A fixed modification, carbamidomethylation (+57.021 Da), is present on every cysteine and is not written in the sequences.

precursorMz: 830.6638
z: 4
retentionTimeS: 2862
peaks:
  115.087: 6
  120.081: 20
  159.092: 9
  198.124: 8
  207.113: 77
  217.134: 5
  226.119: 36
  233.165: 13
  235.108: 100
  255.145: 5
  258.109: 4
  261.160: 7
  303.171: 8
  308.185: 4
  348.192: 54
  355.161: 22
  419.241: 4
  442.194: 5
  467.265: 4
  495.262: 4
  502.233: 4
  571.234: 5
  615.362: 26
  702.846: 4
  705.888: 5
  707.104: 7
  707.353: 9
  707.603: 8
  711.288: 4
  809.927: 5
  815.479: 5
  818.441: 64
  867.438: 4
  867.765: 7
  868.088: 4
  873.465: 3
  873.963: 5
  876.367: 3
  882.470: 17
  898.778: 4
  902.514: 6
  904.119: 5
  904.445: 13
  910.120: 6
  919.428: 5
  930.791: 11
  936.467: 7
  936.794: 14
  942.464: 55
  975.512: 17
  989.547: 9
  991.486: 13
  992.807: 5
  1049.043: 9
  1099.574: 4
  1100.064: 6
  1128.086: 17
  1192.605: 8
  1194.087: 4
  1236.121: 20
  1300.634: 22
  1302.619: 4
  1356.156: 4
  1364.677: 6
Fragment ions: y3 (419.241); y5 (615.362); y5++ (308.185); y7 (815.479); y8 (902.514); y9 (989.547); y12++ (705.888); y14++ (818.441); y15++ (882.470); y16++ (975.512); y17++ (1049.043); y18++ (1099.574); y19++ (1128.086); y20++ (1192.605); y21++ (1236.121); y22++ (1300.634); y22+++ (867.438); y23++ (1364.677); y23+++ (910.120); y24+++ (942.464); y25+++ (991.486); b2 (235.108); b3 (348.192); b4 (495.262); y2-NH3 (255.145); y14-NH3++ (809.927); y15-H2O++ (873.465); y15-NH3++ (873.963); y23-NH3++ (1356.156); b8-NH3 (919.428); a2 (207.113); a4 (467.265); int. PQ-CO (198.124); int. PQ (226.119); int. FI-CO (233.165); int. QE (258.109); int. FI (261.160); int. PQE (355.161); int. PQES (442.194); int. FPQE (502.233); int. PQESE (571.234); F immonium (120.081); W immonium (159.092); y22+++ M+1 (867.765)
Ranked matches:
- SFIFPQESEGTFWQPQRQHSSSLPVFPR: 99%
Formula: C153H219N41O43 | Monoisotopic mass: 3318.6210 Da | Error: +1.5 ppm | Bonds covered: 19 of 27 | Precursor neutral mass: 3318.626 Da | Residues whose order the peaks leave open: S1-F2, P15-Q16, R17-H19, S22-L23, P24-V25, F26-R28

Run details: Sample conditions: run type: standard. The fragments were produced by HCD. Source: synthetic peptides.